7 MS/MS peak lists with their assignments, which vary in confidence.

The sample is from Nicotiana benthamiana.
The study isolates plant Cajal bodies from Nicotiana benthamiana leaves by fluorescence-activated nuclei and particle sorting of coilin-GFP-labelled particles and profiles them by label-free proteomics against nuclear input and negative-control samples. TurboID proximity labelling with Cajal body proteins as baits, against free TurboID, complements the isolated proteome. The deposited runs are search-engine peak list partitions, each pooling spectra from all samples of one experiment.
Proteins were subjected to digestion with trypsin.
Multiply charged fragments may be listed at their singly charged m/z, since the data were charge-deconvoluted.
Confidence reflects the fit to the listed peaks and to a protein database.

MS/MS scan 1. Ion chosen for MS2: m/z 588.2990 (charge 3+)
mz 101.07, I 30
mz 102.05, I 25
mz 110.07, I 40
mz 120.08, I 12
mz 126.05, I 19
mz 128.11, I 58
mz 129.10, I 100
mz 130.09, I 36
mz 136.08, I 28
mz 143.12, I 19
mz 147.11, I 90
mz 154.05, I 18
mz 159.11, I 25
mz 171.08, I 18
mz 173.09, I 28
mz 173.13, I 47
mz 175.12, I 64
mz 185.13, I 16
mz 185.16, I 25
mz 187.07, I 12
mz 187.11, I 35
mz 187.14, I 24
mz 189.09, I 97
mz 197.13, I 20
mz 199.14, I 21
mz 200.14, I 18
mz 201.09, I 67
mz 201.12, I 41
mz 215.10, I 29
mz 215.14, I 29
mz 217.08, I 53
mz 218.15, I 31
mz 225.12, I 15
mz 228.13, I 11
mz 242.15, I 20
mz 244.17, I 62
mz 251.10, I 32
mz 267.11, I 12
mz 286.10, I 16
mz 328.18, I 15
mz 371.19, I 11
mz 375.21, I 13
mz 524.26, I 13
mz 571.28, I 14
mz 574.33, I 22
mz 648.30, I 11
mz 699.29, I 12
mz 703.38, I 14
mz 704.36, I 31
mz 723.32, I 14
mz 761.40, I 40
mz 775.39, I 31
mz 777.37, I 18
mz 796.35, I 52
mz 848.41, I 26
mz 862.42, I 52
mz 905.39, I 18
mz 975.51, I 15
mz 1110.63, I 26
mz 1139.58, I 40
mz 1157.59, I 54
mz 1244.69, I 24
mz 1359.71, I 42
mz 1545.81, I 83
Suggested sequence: SESVDAQGVKPSESTIK at M+1
Probability: 85%
Chemical formula: C73H124N20O30 | Matched intensity: 32% | Backbone bonds with an ion: 5 of 16 | Measured neutral mass: 1761.875 Da (M+1 peak) | Order not shown by the fragments: S1-E2, S3-V4, A6-K10, P11-I16
Matched peaks:
mz 101.07, I 30, ann immonium Q
mz 102.05, I 25, ann immonium E
mz 110.07, I 40, ann ?
mz 120.08, I 12, ann ?
mz 126.05, I 19, ann ?
mz 128.11, I 58, ann ?
mz 129.10, I 100, ann y1-H2O+
mz 130.09, I 36, ann y1-NH3+
mz 136.08, I 28, ann ?
mz 143.12, I 19, ann ?
mz 147.11, I 90, ann y1+
mz 154.05, I 18, ann ?
mz 159.11, I 25, ann ?
mz 171.08, I 18, ann ?
mz 173.09, I 28, ann ?
mz 173.13, I 47, ann ?
mz 175.12, I 64, ann ?
mz 185.13, I 16, ann ?
mz 185.16, I 25, ann ?
mz 187.07, I 12, ann ?
mz 187.11, I 35, ann ?
mz 187.14, I 24, ann ?
mz 189.09, I 97, ann a2+
mz 197.13, I 20, ann ?
mz 199.14, I 21, ann ?
mz 200.14, I 18, ann ?
mz 201.09, I 67, ann ?
mz 201.12, I 41, ann ?
mz 215.10, I 29, ann ?
mz 215.14, I 29, ann ?
mz 217.08, I 53, ann b2+
mz 218.15, I 31, ann ?
mz 225.12, I 15, ann ?
mz 228.13, I 11, ann ?
mz 242.15, I 20, ann ?
mz 244.17, I 62, ann ?
mz 251.10, I 32, ann ?
mz 267.11, I 12, ann ?
mz 286.10, I 16, ann b3-H2O+
mz 328.18, I 15, ann ?
mz 371.19, I 11, ann ?
mz 375.21, I 13, ann ?
mz 524.26, I 13, ann ?
mz 571.28, I 14, ann ?
mz 574.33, I 22, ann ?
mz 648.30, I 11, ann ?
mz 699.29, I 12, ann b7-H2O+
mz 703.38, I 14, ann ?
mz 704.36, I 31, ann ?
mz 723.32, I 14, ann ?
mz 761.40, I 40, ann y7+
mz 775.39, I 31, ann ?
mz 777.37, I 18, ann ?
mz 796.35, I 52, ann ?
mz 848.41, I 26, ann ?
mz 862.42, I 52, ann ?
mz 905.39, I 18, ann ?
mz 975.51, I 15, ann ?
mz 1110.63, I 26, ann ?
mz 1139.58, I 40, ann ?
mz 1157.59, I 54, ann ?
mz 1244.69, I 24, ann y12+
mz 1359.71, I 42, ann y13+
mz 1545.81, I 83, ann y15+

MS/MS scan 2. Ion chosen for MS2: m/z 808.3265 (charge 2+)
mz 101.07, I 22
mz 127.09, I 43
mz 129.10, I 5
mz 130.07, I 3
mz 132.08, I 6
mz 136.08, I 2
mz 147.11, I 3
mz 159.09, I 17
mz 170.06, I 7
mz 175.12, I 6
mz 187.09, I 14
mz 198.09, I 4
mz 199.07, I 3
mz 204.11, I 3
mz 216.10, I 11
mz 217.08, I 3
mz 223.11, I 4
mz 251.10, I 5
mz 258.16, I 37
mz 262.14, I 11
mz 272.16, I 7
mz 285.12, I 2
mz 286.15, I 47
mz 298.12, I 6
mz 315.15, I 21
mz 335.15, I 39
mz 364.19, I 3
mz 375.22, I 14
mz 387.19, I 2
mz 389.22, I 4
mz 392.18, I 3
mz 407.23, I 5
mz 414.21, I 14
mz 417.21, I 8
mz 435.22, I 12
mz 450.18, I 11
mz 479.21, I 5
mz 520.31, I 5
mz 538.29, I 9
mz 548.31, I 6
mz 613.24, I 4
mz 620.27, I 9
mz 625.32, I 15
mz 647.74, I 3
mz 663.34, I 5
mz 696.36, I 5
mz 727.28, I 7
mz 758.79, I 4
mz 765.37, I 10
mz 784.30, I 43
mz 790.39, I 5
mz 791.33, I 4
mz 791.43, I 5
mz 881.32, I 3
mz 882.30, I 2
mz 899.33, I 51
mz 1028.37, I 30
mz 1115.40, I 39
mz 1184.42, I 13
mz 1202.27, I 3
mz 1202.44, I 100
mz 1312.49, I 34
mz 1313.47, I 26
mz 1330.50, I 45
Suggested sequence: VWQSSEN[+0.9840]GNYDC[+57.0215]R
Probability: 99%
Chemical formula: C66H94N20O26S | Precursor mass error: +1.0 ppm | Matched intensity: 71% | Backbone bonds with an ion: 12 of 12 | Measured neutral mass: 1614.638 Da | Order not shown by the fragments: none
Matched peaks:
mz 101.07, I 22, ann immonium Q
mz 127.09, I 43, ann ?
mz 129.10, I 5, ann ?
mz 130.07, I 3, ann ?
mz 132.08, I 6, ann ?
mz 136.08, I 2, ann immonium Y
mz 147.11, I 3, ann ?
mz 159.09, I 17, ann immonium W
mz 170.06, I 7, ann ?
mz 175.12, I 6, ann y1+
mz 187.09, I 14, ann ?
mz 198.09, I 4, ann internal QS-H2O
mz 199.07, I 3, ann internal SE-H2O
mz 204.11, I 3, ann ?
mz 216.10, I 11, ann internal QS
mz 217.08, I 3, ann internal SE
mz 223.11, I 4, ann ?
mz 251.10, I 5, ann ?
mz 258.16, I 37, ann a2+
mz 262.14, I 11, ann ?
mz 272.16, I 7, ann ?
mz 285.12, I 2, ann ?
mz 286.15, I 47, ann b2+
mz 298.12, I 6, ann ?
mz 315.15, I 21, ann internal WQ
mz 335.15, I 39, ann y2+
mz 364.19, I 3, ann ?
mz 375.22, I 14, ann ?
mz 387.19, I 2, ann ?
mz 389.22, I 4, ann ?
mz 392.18, I 3, ann ?
mz 407.23, I 5, ann ?
mz 414.21, I 14, ann b3+
mz 417.21, I 8, ann ?
mz 435.22, I 12, ann ?
mz 450.18, I 11, ann y3+
mz 479.21, I 5, ann ?
mz 520.31, I 5, ann ?
mz 538.29, I 9, ann ?
mz 548.31, I 6, ann ?
mz 613.24, I 4, ann y4+
mz 620.27, I 9, ann ?
mz 625.32, I 15, ann ?
mz 647.74, I 3, ann ?
mz 663.34, I 5, ann ?
mz 696.36, I 5, ann ?
mz 727.28, I 7, ann y5+
mz 758.79, I 4, ann y12++
mz 765.37, I 10, ann ?
mz 784.30, I 43, ann y6+
mz 790.39, I 5, ann ?
mz 791.33, I 4, ann ?
mz 791.43, I 5, ann ?
mz 881.32, I 3, ann y7-H2O+
mz 882.30, I 2, ann y7-NH3+
mz 899.33, I 51, ann y7+
mz 1028.37, I 30, ann y8+
mz 1115.40, I 39, ann y9+
mz 1184.42, I 13, ann y10-H2O+
mz 1202.27, I 3, ann ?
mz 1202.44, I 100, ann y10+
mz 1312.49, I 34, ann y11-H2O+
mz 1313.47, I 26, ann y11-NH3+
mz 1330.50, I 45, ann y11+

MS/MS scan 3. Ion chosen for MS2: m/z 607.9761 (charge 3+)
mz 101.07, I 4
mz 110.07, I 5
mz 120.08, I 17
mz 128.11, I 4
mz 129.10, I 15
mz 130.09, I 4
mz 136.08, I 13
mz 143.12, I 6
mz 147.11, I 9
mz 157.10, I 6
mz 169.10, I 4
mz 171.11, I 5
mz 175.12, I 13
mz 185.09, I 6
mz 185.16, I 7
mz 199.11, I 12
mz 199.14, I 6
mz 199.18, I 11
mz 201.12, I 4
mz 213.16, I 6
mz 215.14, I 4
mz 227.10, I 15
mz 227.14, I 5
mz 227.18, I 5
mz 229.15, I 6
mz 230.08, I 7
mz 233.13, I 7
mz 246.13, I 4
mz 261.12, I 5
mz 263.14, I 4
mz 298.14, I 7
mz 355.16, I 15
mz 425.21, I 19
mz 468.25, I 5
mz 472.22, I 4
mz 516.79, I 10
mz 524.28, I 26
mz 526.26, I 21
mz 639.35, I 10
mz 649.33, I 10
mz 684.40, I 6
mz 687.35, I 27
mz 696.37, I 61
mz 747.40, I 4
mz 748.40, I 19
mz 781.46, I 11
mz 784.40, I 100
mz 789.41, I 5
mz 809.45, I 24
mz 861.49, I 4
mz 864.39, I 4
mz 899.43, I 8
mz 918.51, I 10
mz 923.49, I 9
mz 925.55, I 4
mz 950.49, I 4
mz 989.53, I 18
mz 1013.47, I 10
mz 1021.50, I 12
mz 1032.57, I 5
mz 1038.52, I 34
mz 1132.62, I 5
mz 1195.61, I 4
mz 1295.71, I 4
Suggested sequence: [+26.0157]-LRDDIGINDPYVSYR
Probability: 80%
Measured neutral mass: 1820.906 Da
Matched peaks:
mz 101.07, I 4, ann ?
mz 110.07, I 5, ann ?
mz 120.08, I 17, ann ?
mz 128.11, I 4, ann ?
mz 129.10, I 15, ann ?
mz 130.09, I 4, ann ?
mz 136.08, I 13, ann immonium Y
mz 143.12, I 6, ann internal IG-CO
mz 147.11, I 9, ann ?
mz 157.10, I 6, ann ?
mz 169.10, I 4, ann ?
mz 171.11, I 5, ann internal IG
mz 175.12, I 13, ann y1+
mz 185.09, I 6, ann ?
mz 185.16, I 7, ann ?
mz 199.11, I 12, ann ?
mz 199.14, I 6, ann ?
mz 199.18, I 11, ann ?
mz 201.12, I 4, ann ?
mz 213.16, I 6, ann ?
mz 215.14, I 4, ann ?
mz 227.10, I 15, ann ?
mz 227.14, I 5, ann ?
mz 227.18, I 5, ann ?
mz 229.15, I 6, ann ?
mz 230.08, I 7, ann internal ND
mz 233.13, I 7, ann internal PY-CO
mz 246.13, I 4, ann ?
mz 261.12, I 5, ann internal PY
mz 263.14, I 4, ann internal YV
mz 298.14, I 7, ann ?
mz 355.16, I 15, ann ?
mz 425.21, I 19, ann y3+
mz 468.25, I 5, ann ?
mz 472.22, I 4, ann ?
mz 516.79, I 10, ann ?
mz 524.28, I 26, ann y4+
mz 526.26, I 21, ann b4+
mz 639.35, I 10, ann b5+
mz 649.33, I 10, ann ?
mz 684.40, I 6, ann ?
mz 687.35, I 27, ann y5+
mz 696.37, I 61, ann b6+
mz 747.40, I 4, ann ?
mz 748.40, I 19, ann ?
mz 781.46, I 11, ann a7+
mz 784.40, I 100, ann y6+
mz 789.41, I 5, ann ?
mz 809.45, I 24, ann b7+
mz 861.49, I 4, ann ?
mz 864.39, I 4, ann ?
mz 899.43, I 8, ann y7+
mz 918.51, I 10, ann ?
mz 923.49, I 9, ann b8+
mz 925.55, I 4, ann ?
mz 950.49, I 4, ann ?
mz 989.53, I 18, ann ?
mz 1013.47, I 10, ann y8+
mz 1021.50, I 12, ann b9-NH3+
mz 1032.57, I 5, ann ?
mz 1038.52, I 34, ann b9+
mz 1132.62, I 5, ann ?
mz 1195.61, I 4, ann ?
mz 1295.71, I 4, ann ?

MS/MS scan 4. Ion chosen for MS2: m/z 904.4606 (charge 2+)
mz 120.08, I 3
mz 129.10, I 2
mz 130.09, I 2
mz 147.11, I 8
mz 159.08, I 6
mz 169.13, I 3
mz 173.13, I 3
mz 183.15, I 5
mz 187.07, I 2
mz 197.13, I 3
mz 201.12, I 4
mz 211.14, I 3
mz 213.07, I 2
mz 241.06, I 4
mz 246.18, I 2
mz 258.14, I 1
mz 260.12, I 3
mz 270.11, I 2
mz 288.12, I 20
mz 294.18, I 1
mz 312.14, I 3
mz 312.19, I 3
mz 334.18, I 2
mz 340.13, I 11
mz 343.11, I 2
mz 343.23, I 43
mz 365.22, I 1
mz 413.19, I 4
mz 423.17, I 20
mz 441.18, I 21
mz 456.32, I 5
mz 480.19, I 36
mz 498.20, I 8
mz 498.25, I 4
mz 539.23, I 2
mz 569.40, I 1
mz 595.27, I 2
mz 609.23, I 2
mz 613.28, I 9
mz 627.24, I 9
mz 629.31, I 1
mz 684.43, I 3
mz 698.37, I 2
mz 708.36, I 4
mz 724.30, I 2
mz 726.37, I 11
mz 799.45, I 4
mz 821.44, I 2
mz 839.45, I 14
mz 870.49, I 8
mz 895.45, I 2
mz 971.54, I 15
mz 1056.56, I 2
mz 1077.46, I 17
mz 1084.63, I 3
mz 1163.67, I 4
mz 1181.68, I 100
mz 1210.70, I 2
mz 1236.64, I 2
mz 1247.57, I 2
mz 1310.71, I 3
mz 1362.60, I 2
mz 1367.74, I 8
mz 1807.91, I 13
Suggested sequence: C[+39.9949]PVTGEPLTADDIIPVK
Probability: 75%
Measured neutral mass: 1806.907 Da
Matched peaks:
mz 120.08, I 3, ann ?
mz 129.10, I 2, ann y1-H2O+
mz 130.09, I 2, ann y1-NH3+
mz 147.11, I 8, ann y1+
mz 159.08, I 6, ann internal TG
mz 169.13, I 3, ann internal PV-CO
mz 173.13, I 3, ann internal VT-CO
mz 183.15, I 5, ann internal PL-CO
mz 187.07, I 2, ann internal GE
mz 197.13, I 3, ann internal PV
mz 201.12, I 4, ann internal VT
mz 211.14, I 3, ann internal PL
mz 213.07, I 2, ann a2+
mz 241.06, I 4, ann b2+
mz 246.18, I 2, ann y2+
mz 258.14, I 1, ann internal VTG
mz 260.12, I 3, ann ?
mz 270.11, I 2, ann internal TGE-H2O
mz 288.12, I 20, ann internal TGE
mz 294.18, I 1, ann internal PLT-H2O
mz 312.14, I 3, ann a3+
mz 312.19, I 3, ann internal PLT
mz 334.18, I 2, ann ?
mz 340.13, I 11, ann b3+
mz 343.11, I 2, ann ?
mz 343.23, I 43, ann y3+
mz 365.22, I 1, ann ?
mz 413.19, I 4, ann a4+
mz 423.17, I 20, ann b4-H2O+
mz 441.18, I 21, ann b4+
mz 456.32, I 5, ann y4+
mz 480.19, I 36, ann b5-H2O+
mz 498.20, I 8, ann b5+
mz 498.25, I 4, ann internal PLTAD
mz 539.23, I 2, ann ?
mz 569.40, I 1, ann y5+
mz 595.27, I 2, ann ?
mz 609.23, I 2, ann b6-H2O+
mz 613.28, I 9, ann internal PLTADD
mz 627.24, I 9, ann b6+
mz 629.31, I 1, ann ?
mz 684.43, I 3, ann y6+
mz 698.37, I 2, ann ?
mz 708.36, I 4, ann ?
mz 724.30, I 2, ann b7+
mz 726.37, I 11, ann ?
mz 799.45, I 4, ann y7+
mz 821.44, I 2, ann ?
mz 839.45, I 14, ann ?
mz 870.49, I 8, ann y8+
mz 895.45, I 2, ann p-H2O++
mz 971.54, I 15, ann y9+
mz 1056.56, I 2, ann ?
mz 1077.46, I 17, ann ?
mz 1084.63, I 3, ann y10+
mz 1163.67, I 4, ann y11-H2O+
mz 1181.68, I 100, ann y11+
mz 1210.70, I 2, ann ?
mz 1236.64, I 2, ann ?
mz 1247.57, I 2, ann ?
mz 1310.71, I 3, ann y12+
mz 1362.60, I 2, ann ?
mz 1367.74, I 8, ann y13+
mz 1807.91, I 13, ann p+

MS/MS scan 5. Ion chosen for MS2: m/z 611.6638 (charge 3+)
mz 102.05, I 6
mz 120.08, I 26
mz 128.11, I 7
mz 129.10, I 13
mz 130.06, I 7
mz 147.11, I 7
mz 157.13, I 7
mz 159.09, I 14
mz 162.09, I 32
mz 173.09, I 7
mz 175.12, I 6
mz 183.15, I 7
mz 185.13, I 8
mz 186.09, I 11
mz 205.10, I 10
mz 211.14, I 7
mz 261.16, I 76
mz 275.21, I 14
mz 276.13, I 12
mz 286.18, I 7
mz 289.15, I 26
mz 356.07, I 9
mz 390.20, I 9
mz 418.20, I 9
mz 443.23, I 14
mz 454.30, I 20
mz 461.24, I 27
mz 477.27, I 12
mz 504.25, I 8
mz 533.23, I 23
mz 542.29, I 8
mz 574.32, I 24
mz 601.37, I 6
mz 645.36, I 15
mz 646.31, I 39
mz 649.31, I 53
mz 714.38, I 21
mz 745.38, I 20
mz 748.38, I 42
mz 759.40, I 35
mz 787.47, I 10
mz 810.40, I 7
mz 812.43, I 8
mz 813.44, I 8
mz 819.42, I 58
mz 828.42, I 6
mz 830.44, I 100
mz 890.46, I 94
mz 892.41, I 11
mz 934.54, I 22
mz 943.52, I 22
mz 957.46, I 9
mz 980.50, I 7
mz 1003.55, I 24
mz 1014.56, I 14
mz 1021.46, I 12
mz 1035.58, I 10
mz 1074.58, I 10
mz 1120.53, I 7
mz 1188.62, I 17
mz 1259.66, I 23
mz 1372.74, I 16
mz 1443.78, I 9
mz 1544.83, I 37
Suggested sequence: [+26.0157]-VYTAIANALAAVGDSDKK
Probability: 90%
Precursor mass error: +0.9 ppm | Matched intensity: 67% | Backbone bonds with an ion: 14 of 17 | Measured neutral mass: 1831.970 Da | Order not shown by the fragments: V1-Y2, G13-D14, S15-D16
Matched peaks:
mz 102.05, I 6, ann ?
mz 120.08, I 26, ann ?
mz 128.11, I 7, ann ?
mz 129.10, I 13, ann y1-H2O+
mz 130.06, I 7, ann ?
mz 147.11, I 7, ann y1+
mz 157.13, I 7, ann internal AI-CO
mz 159.09, I 14, ann ?
mz 162.09, I 32, ann ?
mz 173.09, I 7, ann internal TA
mz 175.12, I 6, ann ?
mz 183.15, I 7, ann ?
mz 185.13, I 8, ann internal AI
mz 186.09, I 11, ann internal AN
mz 205.10, I 10, ann ?
mz 211.14, I 7, ann ?
mz 261.16, I 76, ann a2+
mz 275.21, I 14, ann y2+
mz 276.13, I 12, ann ?
mz 286.18, I 7, ann internal TAI
mz 289.15, I 26, ann b2+
mz 356.07, I 9, ann ?
mz 390.20, I 9, ann b3+
mz 418.20, I 9, ann ?
mz 443.23, I 14, ann b4-H2O+
mz 454.30, I 20, ann ?
mz 461.24, I 27, ann b4+
mz 477.27, I 12, ann y4+
mz 504.25, I 8, ann ?
mz 533.23, I 23, ann ?
mz 542.29, I 8, ann ?
mz 574.32, I 24, ann b5+
mz 601.37, I 6, ann ?
mz 645.36, I 15, ann b6+
mz 646.31, I 39, ann ?
mz 649.31, I 53, ann y6+
mz 714.38, I 21, ann ?
mz 745.38, I 20, ann ?
mz 748.38, I 42, ann y7+
mz 759.40, I 35, ann b7+
mz 787.47, I 10, ann ?
mz 810.40, I 7, ann ?
mz 812.43, I 8, ann b8-H2O+
mz 813.44, I 8, ann ?
mz 819.42, I 58, ann y8+
mz 828.42, I 6, ann ?
mz 830.44, I 100, ann b8+
mz 890.46, I 94, ann y9+
mz 892.41, I 11, ann ?
mz 934.54, I 22, ann ?
mz 943.52, I 22, ann b9+
mz 957.46, I 9, ann ?
mz 980.50, I 7, ann ?
mz 1003.55, I 24, ann y10+
mz 1014.56, I 14, ann b10+
mz 1021.46, I 12, ann ?
mz 1035.58, I 10, ann ?
mz 1074.58, I 10, ann y11+
mz 1120.53, I 7, ann ?
mz 1188.62, I 17, ann y12+
mz 1259.66, I 23, ann y13+
mz 1372.74, I 16, ann y14+
mz 1443.78, I 9, ann y15+
mz 1544.83, I 37, ann y16+

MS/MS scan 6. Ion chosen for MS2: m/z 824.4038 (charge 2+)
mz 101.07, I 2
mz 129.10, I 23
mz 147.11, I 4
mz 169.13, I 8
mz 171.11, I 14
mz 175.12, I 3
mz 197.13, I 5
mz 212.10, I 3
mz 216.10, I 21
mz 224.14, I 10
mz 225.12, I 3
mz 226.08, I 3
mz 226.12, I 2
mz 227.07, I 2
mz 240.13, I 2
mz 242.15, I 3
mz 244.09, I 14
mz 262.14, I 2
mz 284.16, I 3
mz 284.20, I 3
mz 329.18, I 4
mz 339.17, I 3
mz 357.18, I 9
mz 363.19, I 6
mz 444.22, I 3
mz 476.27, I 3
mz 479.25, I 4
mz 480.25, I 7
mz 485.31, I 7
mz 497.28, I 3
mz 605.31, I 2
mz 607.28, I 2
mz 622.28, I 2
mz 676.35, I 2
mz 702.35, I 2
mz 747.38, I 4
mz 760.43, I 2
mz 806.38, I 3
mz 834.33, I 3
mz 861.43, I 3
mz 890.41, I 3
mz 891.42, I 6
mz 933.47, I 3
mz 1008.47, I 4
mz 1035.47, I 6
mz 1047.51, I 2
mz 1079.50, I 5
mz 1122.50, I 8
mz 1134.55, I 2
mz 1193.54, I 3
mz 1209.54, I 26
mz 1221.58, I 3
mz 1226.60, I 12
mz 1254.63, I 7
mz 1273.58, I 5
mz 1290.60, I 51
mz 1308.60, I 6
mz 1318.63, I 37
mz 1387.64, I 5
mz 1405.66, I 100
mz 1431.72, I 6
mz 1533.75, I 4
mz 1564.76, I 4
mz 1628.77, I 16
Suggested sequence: TNLPSSNSVM[+15.9949]DPAGIK at M+1
Probability: 99%
Chemical formula: C68H115N19O26S | Matched intensity: 22% | Backbone bonds with an ion: 8 of 15 | Measured neutral mass: 1646.793 Da (M+1 peak) | Order not shown by the fragments: T1-N2, S8-D11, P12-I15
Matched peaks:
mz 101.07, I 2, ann ?
mz 129.10, I 23, ann y1-H2O+
mz 147.11, I 4, ann y1+
mz 169.13, I 8, ann ?
mz 171.11, I 14, ann ?
mz 175.12, I 3, ann ?
mz 197.13, I 5, ann ?
mz 212.10, I 3, ann ?
mz 216.10, I 21, ann b2+
mz 224.14, I 10, ann ?
mz 225.12, I 3, ann ?
mz 226.08, I 3, ann ?
mz 226.12, I 2, ann ?
mz 227.07, I 2, ann ?
mz 240.13, I 2, ann ?
mz 242.15, I 3, ann ?
mz 244.09, I 14, ann ?
mz 262.14, I 2, ann ?
mz 284.16, I 3, ann ?
mz 284.20, I 3, ann ?
mz 329.18, I 4, ann b3+
mz 339.17, I 3, ann ?
mz 357.18, I 9, ann ?
mz 363.19, I 6, ann ?
mz 444.22, I 3, ann ?
mz 476.27, I 3, ann ?
mz 479.25, I 4, ann ?
mz 480.25, I 7, ann ?
mz 485.31, I 7, ann y5+
mz 497.28, I 3, ann ?
mz 605.31, I 2, ann ?
mz 607.28, I 2, ann ?
mz 622.28, I 2, ann ?
mz 676.35, I 2, ann ?
mz 702.35, I 2, ann ?
mz 747.38, I 4, ann ?
mz 760.43, I 2, ann ?
mz 806.38, I 3, ann ?
mz 834.33, I 3, ann ?
mz 861.43, I 3, ann ?
mz 890.41, I 3, ann ?
mz 891.42, I 6, ann ?
mz 933.47, I 3, ann y9+
mz 1008.47, I 4, ann ?
mz 1035.47, I 6, ann ?
mz 1047.51, I 2, ann y10+
mz 1079.50, I 5, ann ?
mz 1122.50, I 8, ann ?
mz 1134.55, I 2, ann y11+
mz 1193.54, I 3, ann ?
mz 1209.54, I 26, ann ?
mz 1221.58, I 3, ann y12+
mz 1226.60, I 12, ann ?
mz 1254.63, I 7, ann y13-CH4SO+
mz 1273.58, I 5, ann ?
mz 1290.60, I 51, ann ?
mz 1308.60, I 6, ann ?
mz 1318.63, I 37, ann y13+
mz 1387.64, I 5, ann ?
mz 1405.66, I 100, ann ?
mz 1431.72, I 6, ann y14+
mz 1533.75, I 4, ann ?
mz 1564.76, I 4, ann ?
mz 1628.77, I 16, ann ?

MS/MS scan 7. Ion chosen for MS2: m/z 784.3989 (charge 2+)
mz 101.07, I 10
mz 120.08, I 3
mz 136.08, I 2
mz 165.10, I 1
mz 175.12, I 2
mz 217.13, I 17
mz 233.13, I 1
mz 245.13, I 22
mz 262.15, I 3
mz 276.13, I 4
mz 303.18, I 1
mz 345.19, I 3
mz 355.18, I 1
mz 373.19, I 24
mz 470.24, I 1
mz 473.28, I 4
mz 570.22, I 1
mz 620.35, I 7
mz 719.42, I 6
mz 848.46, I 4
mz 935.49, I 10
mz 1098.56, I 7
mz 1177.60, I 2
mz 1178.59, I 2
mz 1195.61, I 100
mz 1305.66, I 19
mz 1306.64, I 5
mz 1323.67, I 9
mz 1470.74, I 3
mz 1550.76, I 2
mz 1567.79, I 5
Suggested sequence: PFQPYSEVFGLQR
Probability: 99%
Chemical formula: C74H106N18O20 | Precursor mass error: +0.1 ppm | Matched intensity: 97% | Backbone bonds with an ion: 11 of 12 | Measured neutral mass: 1566.783 Da | Order not shown by the fragments: G10-L11
Matched peaks:
mz 101.07, I 10, ann immonium Q
mz 120.08, I 3, ann immonium F
mz 136.08, I 2, ann immonium Y
mz 165.10, I 1, ann ?
mz 175.12, I 2, ann y1+
mz 217.13, I 17, ann a2+
mz 233.13, I 1, ann ?
mz 245.13, I 22, ann b2+
mz 262.15, I 3, ann ?
mz 276.13, I 4, ann internal FQ
mz 303.18, I 1, ann y2+
mz 345.19, I 3, ann a3+
mz 355.18, I 1, ann b3-H2O+
mz 373.19, I 24, ann b3+
mz 470.24, I 1, ann b4+
mz 473.28, I 4, ann y4+
mz 570.22, I 1, ann ?
mz 620.35, I 7, ann y5+
mz 719.42, I 6, ann y6+
mz 848.46, I 4, ann y7+
mz 935.49, I 10, ann y8+
mz 1098.56, I 7, ann y9+
mz 1177.60, I 2, ann y10-H2O+
mz 1178.59, I 2, ann y10-NH3+
mz 1195.61, I 100, ann y10+
mz 1305.66, I 19, ann y11-H2O+
mz 1306.64, I 5, ann y11-NH3+
mz 1323.67, I 9, ann y11+
mz 1470.74, I 3, ann y12+
mz 1550.76, I 2, ann ?
mz 1567.79, I 5, ann p+